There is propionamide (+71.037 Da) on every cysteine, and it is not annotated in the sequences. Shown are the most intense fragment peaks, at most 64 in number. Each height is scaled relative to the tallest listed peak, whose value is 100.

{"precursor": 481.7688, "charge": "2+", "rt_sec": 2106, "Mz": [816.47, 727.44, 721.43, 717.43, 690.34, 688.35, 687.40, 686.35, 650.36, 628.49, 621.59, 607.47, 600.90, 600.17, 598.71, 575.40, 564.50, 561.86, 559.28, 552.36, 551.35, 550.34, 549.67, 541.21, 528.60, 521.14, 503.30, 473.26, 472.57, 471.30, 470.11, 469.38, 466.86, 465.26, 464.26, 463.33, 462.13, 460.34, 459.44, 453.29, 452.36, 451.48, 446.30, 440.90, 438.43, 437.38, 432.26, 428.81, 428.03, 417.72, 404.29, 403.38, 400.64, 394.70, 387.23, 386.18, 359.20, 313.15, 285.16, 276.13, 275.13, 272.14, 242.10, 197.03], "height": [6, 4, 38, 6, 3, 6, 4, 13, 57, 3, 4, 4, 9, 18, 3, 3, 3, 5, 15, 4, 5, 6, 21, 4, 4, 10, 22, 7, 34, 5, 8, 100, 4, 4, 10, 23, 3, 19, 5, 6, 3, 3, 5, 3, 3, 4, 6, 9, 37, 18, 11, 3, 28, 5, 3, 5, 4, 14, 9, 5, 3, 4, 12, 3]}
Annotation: 242.10: b3, 275.13: y2, 285.16: a4, 313.15: b4, 386.18: y3-H2O, 404.29: y3, 417.72: y7(2+), 432.26: a5, 460.34: b5, 472.57: p-H2O(2+), 503.30: y4, 559.28: b6, 650.36: y5, 688.35: b7, 721.43: y6
Best hit: AGLAFVEQK
Conf.: almost certain, 99%
Alternative assignments: -
PTMs: none | Chemical formula: C44H71N11O13 | Error: -0.2 ppm | Share of listed intensity explained: 38% | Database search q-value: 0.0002 | Order not shown by the fragments: A1-G2, Q8-K9

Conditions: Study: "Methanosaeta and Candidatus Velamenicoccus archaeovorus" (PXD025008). Recorded for this sample: run type: fraction series; organism: Methanosaeta and Candidatus Velamenicoccus archaeovorus (enrichment culture); material: cells; medium: methanogenic medium with limonene as carbon source; extract: 10 000 S pellet (10kS cells); fraction: gel slice 02. Protein cleavage by trypsin. Recorded with CID fragmentation (instrument: LTQ Orbitrap Velos). MS2 resolution: low (0.5 m/z tolerance).